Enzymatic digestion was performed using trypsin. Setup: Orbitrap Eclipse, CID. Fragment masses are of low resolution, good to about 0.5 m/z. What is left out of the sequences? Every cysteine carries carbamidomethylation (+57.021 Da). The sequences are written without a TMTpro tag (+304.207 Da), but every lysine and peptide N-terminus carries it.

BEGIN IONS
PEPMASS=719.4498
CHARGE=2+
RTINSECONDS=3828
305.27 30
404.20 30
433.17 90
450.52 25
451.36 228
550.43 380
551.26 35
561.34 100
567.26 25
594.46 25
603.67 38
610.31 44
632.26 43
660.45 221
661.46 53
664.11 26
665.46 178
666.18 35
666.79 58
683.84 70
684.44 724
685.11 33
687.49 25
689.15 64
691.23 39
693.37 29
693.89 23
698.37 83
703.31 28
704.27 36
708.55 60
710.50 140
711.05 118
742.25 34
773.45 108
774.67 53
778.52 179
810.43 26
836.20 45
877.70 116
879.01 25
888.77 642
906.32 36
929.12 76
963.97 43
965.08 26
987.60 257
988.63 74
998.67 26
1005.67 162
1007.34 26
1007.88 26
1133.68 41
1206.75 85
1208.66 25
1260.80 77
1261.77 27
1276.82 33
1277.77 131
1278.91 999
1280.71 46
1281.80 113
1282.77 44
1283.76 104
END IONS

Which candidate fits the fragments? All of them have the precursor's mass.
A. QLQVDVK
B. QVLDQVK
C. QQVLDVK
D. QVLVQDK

Option C: QQVLDVK. A count of matched b and y ions gives 8 for A, 7 for B, 12 for C and 5 for D.

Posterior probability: 99%
Interpreted peaks:
- 433.17: b1
- 451.36: y1
- 550.43: y2
- 551.26: y2 isotope
- 561.34: b2
- 660.45: b3
- 661.46: b3 isotope
- 665.46: y3
- 710.50: precursor-H2O++
- 773.45: b4
- 778.52: y4
- 877.70: y5
- 987.60: b6
- 1005.67: y6